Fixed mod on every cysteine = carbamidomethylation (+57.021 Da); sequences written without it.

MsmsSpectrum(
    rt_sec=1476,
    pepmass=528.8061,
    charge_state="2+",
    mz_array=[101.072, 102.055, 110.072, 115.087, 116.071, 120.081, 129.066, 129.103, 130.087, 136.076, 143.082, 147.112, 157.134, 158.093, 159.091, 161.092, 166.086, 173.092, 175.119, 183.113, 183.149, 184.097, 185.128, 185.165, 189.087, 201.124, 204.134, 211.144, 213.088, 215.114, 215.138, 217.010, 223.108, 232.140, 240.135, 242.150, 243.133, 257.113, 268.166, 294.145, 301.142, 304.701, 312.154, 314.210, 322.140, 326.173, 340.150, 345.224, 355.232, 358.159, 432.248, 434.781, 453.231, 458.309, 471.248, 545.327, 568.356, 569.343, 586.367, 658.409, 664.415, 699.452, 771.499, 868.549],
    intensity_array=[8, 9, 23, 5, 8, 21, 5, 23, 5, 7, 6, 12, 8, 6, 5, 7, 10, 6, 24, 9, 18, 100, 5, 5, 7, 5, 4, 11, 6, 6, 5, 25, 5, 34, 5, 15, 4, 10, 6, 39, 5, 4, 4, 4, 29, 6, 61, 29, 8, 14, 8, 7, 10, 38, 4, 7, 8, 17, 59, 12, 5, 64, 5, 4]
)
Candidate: EK(succ)IQLLGR
Reliability: 0.99
Next best: none
Chemical formula: C46H81N13O15
Calculated mass: 1055.5975 Da
Mass error: +0.1 ppm
Matched intensity: 44%
Bonds covered: 6 of 7
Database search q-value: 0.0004
Protein match: Alpha-aminoadipic semialdehyde dehydrogenase (Aldh7a1, Q9DBF1)
Residues: 123-130
Precursor neutral mass: 1055.598 Da
Residues whose order the peaks leave open: E1-K2
Fragment matches: y1 +R = 175.119, y2 +G = 232.140, y3 +L = 345.224, y4 +L = 458.309, y5 +Q = 586.367, y6 +I = 699.452, b2 +EK(succ) = 358.159, b3 +I = 471.248, y1-NH3 = 158.093, y2-NH3 = 215.114, y5-NH3 = 569.343, b2-H2O = 340.150, b3-H2O = 453.231, a1 = 102.055, int IQ = 242.150, int IQL = 355.232, Imm-Q = 101.072

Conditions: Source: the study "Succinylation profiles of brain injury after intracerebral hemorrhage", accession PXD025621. organism=Mus musculus. The sample: strain: C57BL/6; material: brain tissue; treatment: sham (saline injection); time: 3 days after surgery; extract: succinyllysine-enriched peptides. The protease here was trypsin. Recorded with HCD fragmentation (instrument: Q Exactive HF).